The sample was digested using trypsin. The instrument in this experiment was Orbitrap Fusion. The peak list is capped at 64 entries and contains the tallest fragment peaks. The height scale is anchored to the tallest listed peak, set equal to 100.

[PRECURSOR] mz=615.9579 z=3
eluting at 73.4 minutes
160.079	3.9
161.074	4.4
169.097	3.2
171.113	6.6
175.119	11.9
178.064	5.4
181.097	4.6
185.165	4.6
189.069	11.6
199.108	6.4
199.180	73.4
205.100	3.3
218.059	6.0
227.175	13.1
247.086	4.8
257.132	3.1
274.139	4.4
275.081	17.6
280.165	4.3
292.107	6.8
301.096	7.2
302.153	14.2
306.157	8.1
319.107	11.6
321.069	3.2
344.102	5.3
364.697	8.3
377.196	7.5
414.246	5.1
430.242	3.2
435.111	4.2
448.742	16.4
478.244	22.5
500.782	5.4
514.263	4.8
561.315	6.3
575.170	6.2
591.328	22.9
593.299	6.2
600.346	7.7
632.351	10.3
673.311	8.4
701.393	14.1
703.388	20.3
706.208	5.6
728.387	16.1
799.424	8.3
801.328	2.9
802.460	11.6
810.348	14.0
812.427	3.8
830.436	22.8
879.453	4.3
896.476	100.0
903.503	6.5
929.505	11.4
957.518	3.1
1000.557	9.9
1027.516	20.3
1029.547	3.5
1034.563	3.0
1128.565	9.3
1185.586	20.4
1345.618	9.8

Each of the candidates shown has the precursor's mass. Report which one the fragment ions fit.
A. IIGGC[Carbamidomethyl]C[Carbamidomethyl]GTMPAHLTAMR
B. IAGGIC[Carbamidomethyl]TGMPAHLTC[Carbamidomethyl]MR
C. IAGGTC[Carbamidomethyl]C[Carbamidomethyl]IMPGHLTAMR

A, IIGGC[Carbamidomethyl]C[Carbamidomethyl]GTMPAHLTAMR. Matched b and y ions: 19 for A, 2 for B and 7 for C.

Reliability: near certain, 99%
Labelled peaks:
y1 175.12
y2 306.16
y3 377.20
y4 478.24
y5 591.33
y6 728.39
y6++ 364.70
y7 799.42
y8 896.48
y8++ 448.74
y9 1027.52
y9++ 514.26
y10 1128.57
y11 1185.59
y11++ 593.30
y12 1345.62
y12++ 673.31
y15++ 810.35
b2 227.18
y8-NH3 879.45
a2 199.18
PA internal 169.10
IG internal 171.11
GC[Carbamidomethyl] internal 218.06
GGC[Carbamidomethyl] internal 275.08
C[Carbamidomethyl]GT-H2O internal 301.10
C[Carbamidomethyl]GT internal 319.11
C[Carbamidomethyl]C[Carbamidomethyl] internal 321.07
GGC[Carbamidomethyl]C[Carbamidomethyl] internal 435.11